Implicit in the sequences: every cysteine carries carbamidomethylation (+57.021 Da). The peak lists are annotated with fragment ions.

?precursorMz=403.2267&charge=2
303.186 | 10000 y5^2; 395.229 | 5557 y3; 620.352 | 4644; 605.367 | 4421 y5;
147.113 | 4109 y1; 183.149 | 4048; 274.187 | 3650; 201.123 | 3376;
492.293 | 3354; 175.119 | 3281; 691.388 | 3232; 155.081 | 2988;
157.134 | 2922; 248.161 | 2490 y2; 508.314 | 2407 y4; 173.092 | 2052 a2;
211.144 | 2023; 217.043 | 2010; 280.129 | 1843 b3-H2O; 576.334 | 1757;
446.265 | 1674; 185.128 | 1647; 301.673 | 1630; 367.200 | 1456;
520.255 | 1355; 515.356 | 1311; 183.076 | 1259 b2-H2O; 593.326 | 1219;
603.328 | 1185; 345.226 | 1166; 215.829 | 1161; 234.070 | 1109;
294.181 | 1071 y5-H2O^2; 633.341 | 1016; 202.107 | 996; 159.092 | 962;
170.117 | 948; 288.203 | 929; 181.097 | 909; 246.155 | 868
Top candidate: EAPIFTK
ID confidence: 99%
Mass error: +0.9 ppm
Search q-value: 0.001
Protein: Vacuolar protein sorting-associated protein 18 homolog (VPS18, A6QR33)
Location: 40-46
Organism: Bos taurus
Likely co-fragmented peptide: LAQFVAR, 2+, precursor 402.74. Ions: 175.119 y1 | 185.128 b2 | 246.155 y2 | 345.226 y3 | 492.293 y4 | 620.352 y5 | 691.388 y6

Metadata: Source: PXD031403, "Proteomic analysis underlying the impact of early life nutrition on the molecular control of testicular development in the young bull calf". The specimen is from Bos taurus. The sample: material: testes parenchyma. The digestion used trypsin. The mass spectrometer used was Q Exactive, with HCD as the fragmentation method.